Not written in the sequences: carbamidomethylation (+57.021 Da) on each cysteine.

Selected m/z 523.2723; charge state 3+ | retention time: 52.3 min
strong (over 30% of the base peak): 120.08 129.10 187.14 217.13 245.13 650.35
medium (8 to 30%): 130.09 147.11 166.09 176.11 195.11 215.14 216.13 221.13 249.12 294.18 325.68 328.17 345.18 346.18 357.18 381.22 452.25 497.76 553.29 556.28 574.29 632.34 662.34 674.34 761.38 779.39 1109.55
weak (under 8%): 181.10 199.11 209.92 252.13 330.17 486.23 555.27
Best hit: PFTLDSKEPTASFK (99%)
Mods: none
Molecular formula: C72H110N16O23
Precursor error: +1.3 ppm
Backbone bonds with an ion: 11 of 13
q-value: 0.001
Neutral mass: 1566.795 Da
Specificity: one end was not made by the enzyme
Explained peaks: y1 (147.11), y2 (294.18), y3 (381.22), y4 (452.25), y5 (553.29), y6 (650.35), y6^2+ (325.68), y7 (779.39), y9^2+ (497.76), y10 (1109.55), y10^2+ (555.27), y12^2+ (662.34), b2 (245.13), b3 (346.18), b5 (574.29), y1-H2O (129.10), y1-NH3 (130.09), y6-H2O (632.34), y7-H2O (761.38), b3-H2O (328.17), b5-H2O (556.28), a2 (217.13), PT-H2O internal (181.10), TL-CO internal (187.14), PT internal (199.11), TL internal (215.14), SK internal (216.13), FT-CO internal (221.13), FT internal (249.12), TLD internal (330.17), SKE internal (345.18), PTAS internal (357.18), imm(F) (120.08)

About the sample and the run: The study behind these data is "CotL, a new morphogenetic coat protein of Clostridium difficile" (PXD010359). The sample originates from Clostridioides difficile 630. Sample details: strain: 630; material: spores; extract: total spore proteins, urea 8 M. Digestion: trypsin. Note that the data were acquired on Q Exactive HF with HCD fragmentation.